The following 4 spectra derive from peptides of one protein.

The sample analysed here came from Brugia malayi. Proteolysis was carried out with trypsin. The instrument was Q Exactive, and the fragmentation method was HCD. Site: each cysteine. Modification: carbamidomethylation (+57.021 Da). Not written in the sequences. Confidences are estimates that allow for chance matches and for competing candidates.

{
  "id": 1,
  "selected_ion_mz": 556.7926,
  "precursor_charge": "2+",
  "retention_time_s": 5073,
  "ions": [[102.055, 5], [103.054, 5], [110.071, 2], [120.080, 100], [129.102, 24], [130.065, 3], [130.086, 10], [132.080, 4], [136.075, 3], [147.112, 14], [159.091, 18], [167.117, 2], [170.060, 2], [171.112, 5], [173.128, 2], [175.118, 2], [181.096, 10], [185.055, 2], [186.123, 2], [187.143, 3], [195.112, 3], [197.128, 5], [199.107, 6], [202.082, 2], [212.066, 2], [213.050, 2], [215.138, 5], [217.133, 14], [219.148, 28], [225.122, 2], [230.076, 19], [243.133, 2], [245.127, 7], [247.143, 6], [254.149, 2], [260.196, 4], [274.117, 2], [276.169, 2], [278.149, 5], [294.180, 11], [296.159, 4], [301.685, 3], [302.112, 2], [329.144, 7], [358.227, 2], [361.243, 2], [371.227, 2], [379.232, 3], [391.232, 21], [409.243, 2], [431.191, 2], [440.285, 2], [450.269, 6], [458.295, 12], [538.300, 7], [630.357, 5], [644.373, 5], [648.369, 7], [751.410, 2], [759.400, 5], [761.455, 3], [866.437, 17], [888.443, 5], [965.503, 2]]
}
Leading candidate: FVDNVFPFK, 0.99
Peaks accounted for:
| m/z | ion |
|---|---|
| 120.080 | imm(F) |
| 219.148 | a2 |
| 129.102 | y1-H2O |
| 391.232 | y3 |
| 230.076 | int DN |
| 866.437 | y7 |
| 147.112 | y1 |
| 217.133 | int FP-CO |
| 294.180 | y2 |
| 130.086 | y1-NH3 |
| 538.300 | y4 |
| 245.127 | int FP |
| 329.144 | int VDN |
| 247.143 | b2 |
| 751.410 | y6 |
| 965.503 | y8 |
| 202.082 | int DN-CO |
| 276.169 | y2-H2O |
Probable second peptide in the scan: ELKPPTLEDWPTIK/3 at m/z 556.31, with b2 243.133, y2 260.196, y3 361.243, b3 371.227, y4 458.295, y5 644.373, y6 759.400, y7 888.443

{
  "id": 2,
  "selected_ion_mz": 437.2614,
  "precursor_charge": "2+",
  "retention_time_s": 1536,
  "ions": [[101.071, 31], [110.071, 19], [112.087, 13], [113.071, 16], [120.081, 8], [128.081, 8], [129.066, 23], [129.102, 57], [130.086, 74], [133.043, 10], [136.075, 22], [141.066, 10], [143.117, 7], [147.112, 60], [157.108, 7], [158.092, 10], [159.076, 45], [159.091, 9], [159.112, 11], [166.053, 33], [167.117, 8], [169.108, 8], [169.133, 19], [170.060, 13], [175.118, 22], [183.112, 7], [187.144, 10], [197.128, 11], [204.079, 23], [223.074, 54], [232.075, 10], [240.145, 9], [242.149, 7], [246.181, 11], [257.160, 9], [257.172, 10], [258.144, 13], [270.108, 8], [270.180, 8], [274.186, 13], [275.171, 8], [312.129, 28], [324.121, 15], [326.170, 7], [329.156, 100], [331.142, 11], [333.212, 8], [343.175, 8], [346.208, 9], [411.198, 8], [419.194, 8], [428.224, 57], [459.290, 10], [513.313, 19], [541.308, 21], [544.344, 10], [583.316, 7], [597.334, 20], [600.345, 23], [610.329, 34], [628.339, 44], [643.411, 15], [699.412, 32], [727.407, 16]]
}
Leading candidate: RGDVISVK, 0.99
Peaks accounted for:
| m/z | ion |
|---|---|
| 329.156 | b3 |
| 130.086 | y1-NH3 |
| 147.112 | y1 |
| 129.102 | y1-H2O |
| 428.224 | b4 |
| 628.339 | b6 |
| 610.329 | b6-H2O |
| 699.412 | a7 |
| 312.129 | b3-NH3 |
| 600.345 | a6 |
| 541.308 | b5 |
| 513.313 | a5 |
| 727.407 | b7 |
| 112.087 | imm(R-NH3) |
| 246.181 | y2 |
| 411.198 | b4-NH3 |
| 333.212 | y3 |

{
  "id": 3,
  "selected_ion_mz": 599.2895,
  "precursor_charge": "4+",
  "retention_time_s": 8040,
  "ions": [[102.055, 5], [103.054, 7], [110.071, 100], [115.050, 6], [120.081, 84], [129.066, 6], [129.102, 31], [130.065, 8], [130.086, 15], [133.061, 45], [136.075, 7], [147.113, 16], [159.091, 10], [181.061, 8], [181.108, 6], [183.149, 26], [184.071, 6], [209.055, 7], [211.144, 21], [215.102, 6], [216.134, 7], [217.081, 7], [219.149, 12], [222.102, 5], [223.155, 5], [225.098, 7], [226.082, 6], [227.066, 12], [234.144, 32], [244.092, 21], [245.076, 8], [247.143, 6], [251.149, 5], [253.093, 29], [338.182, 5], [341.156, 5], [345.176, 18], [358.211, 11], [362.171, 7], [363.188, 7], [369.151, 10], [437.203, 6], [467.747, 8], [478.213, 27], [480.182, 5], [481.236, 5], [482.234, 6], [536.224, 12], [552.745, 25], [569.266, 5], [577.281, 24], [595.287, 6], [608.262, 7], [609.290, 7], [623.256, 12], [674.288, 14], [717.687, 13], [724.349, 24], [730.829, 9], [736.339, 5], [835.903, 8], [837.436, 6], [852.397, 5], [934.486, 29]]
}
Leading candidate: DQSGSHISPWHDIPLFVDESK, 0.99
Peaks accounted for:
| m/z | ion |
|---|---|
| 110.071 | imm(H) |
| 120.081 | imm(F) |
| 234.144 | y2 |
| 129.102 | y1-H2O |
| 253.093 | int HD |
| 934.486 | y8 |
| 478.213 | y4 |
| 183.149 | int IP-CO |
| 724.349 | y6 |
| 577.281 | y5 |
| 211.144 | int IP |
| 244.092 | b2 |
| 345.176 | y3-H2O |
| 147.113 | y1 |
| 130.086 | y1-NH3 |
| 674.288 | b12^2 |
| 717.687 | y19^3 |
| 227.066 | b2-NH3 |
| 536.224 | int PWHD |
| 219.149 | int FV-CO |
| 358.211 | int PLF |
| 159.091 | imm(W) |
| 369.151 | int SGSH |
| 730.829 | b13^2 |
| 835.903 | b15^2 |
| 245.076 | int DE |
| 467.747 | y8^2 |
| 363.188 | y3 |
| 216.134 | y2-H2O |
| 225.098 | int SH |
| 362.171 | int FVD |
| 217.081 | int ES |
| 608.262 | b11-NH3^2 |
| 215.102 | int VD |
| 226.082 | b2-H2O |
| 837.436 | y7 |
| 247.143 | int FV |
| 102.055 | imm(E) |
| 223.155 | int HI-CO |
| 338.182 | int SHI |
| 251.149 | int HI |

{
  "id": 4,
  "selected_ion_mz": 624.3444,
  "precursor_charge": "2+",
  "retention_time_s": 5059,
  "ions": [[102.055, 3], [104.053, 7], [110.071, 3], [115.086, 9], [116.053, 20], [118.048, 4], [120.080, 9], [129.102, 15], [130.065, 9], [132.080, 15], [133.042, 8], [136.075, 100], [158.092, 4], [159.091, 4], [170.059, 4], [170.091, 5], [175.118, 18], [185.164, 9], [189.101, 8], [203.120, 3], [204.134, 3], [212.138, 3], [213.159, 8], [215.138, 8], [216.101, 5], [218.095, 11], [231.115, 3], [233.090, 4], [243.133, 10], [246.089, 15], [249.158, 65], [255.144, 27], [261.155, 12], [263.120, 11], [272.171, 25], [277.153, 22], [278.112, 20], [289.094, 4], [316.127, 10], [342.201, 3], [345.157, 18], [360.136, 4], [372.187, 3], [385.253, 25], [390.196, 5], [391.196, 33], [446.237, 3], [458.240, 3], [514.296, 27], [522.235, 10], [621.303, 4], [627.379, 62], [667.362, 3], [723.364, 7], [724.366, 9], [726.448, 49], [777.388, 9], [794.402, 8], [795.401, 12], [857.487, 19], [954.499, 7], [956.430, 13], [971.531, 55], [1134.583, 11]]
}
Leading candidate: IYNMVIEIPR, 0.99
Peaks accounted for:
| m/z | ion |
|---|---|
| 136.075 | imm(Y) |
| 249.158 | a2 |
| 627.379 | y5 |
| 971.531 | y8 |
| 726.448 | y6 |
| 391.196 | b3 |
| 255.144 | y2-NH3 |
| 514.296 | y4 |
| 272.171 | y2 |
| 385.253 | y3 |
| 277.153 | b2 |
| 278.112 | int YN |
| 857.487 | y7 |
| 345.157 | int NMV |
| 175.118 | y1 |
| 246.089 | int NM |
| 218.095 | int NM-CO |
| 1134.583 | y9 |
| 522.235 | b4 |
| 243.133 | int IE |
| 185.164 | int VI-CO |
| 215.138 | int IE-CO |
| 213.159 | int VI |
| 104.053 | imm(M) |
| 954.499 | y8-NH3 |
| 158.092 | y1-NH3 |
| 621.303 | b5 |
| 203.120 | int MV-CO |
| 342.201 | int VIE |
| 102.055 | imm(E) |
| 458.240 | int NMVI |
| 231.115 | int MV |

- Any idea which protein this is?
  inorganic diphosphatase (bma-pyp-1, A0A0H5S079).

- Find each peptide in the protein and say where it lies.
  DQSGSHISPWHDIPLFVDESK (78-98), IYNMVIEIPR (100-109), FVDNVFPFK (137-145), RGDVISVK (189-196).

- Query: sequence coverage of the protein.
  48 of 343 residues (14%).